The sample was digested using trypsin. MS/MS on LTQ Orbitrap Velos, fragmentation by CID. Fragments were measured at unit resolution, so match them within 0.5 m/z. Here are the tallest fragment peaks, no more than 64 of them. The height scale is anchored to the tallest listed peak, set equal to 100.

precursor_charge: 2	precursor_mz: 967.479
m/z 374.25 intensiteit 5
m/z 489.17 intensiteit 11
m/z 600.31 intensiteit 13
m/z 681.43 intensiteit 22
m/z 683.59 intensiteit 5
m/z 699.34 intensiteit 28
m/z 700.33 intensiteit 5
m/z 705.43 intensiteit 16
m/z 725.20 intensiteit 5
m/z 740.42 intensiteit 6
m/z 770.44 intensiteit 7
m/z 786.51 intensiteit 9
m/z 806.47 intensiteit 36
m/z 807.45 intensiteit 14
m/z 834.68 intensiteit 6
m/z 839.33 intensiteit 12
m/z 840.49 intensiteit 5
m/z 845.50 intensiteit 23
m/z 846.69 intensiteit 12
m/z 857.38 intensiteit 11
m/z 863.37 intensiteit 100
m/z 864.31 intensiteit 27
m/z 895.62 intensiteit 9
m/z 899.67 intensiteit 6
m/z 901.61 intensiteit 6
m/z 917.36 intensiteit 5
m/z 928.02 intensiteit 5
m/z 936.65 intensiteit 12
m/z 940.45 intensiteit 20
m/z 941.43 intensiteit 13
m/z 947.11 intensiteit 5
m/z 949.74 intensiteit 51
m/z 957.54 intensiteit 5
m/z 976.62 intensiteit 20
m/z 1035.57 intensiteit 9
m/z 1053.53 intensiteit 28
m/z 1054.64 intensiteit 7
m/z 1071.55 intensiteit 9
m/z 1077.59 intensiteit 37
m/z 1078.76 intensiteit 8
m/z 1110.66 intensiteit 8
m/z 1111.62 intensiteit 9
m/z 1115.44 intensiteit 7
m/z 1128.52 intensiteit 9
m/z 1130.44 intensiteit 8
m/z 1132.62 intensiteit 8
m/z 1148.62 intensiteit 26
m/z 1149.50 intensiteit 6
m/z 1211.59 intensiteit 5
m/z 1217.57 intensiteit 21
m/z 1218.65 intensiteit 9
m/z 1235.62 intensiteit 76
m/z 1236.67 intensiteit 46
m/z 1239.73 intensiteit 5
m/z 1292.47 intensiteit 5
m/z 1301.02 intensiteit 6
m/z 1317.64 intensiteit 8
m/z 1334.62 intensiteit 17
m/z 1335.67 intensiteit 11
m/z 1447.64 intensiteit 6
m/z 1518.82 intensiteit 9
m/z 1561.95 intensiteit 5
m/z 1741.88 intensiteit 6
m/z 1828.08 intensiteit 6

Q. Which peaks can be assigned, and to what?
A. y3 = 374.25, y4 = 489.17, y6 = 705.43, y7 = 806.47, y8 = 863.37, y9 = 976.62, y10 = 1077.59, y11 = 1148.62, y12 = 1235.62, y13 = 1334.62, y14 = 1447.64, y15 = 1518.82, b6 = 600.31, b7 = 699.34, b8 = 786.51, b9 = 857.38, b11 = 1071.55, b12 = 1128.52, y8-18 = 845.50, y11-18 = 1130.44, y12-18 = 1217.57, y13-17 = 1317.64, b7-18 = 681.43, b9-18 = 839.33, b10-18 = 940.45, b11-18 = 1053.53, b12-18 = 1110.66, b12-17 = 1111.62, b13-18 = 1211.59, b18-18 = 1741.88, b7+i = 700.33, y7+i = 807.45, y8-18+i = 846.69, y8+i = 864.31, b10-18+i = 941.43, y10+i = 1078.76, y11+i = 1149.50, y12-18+i = 1218.65, y12+i = 1236.67, y13+i = 1335.67

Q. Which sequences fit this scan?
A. GETQALVSATLGTTDDAQR
Est. probability: 0.99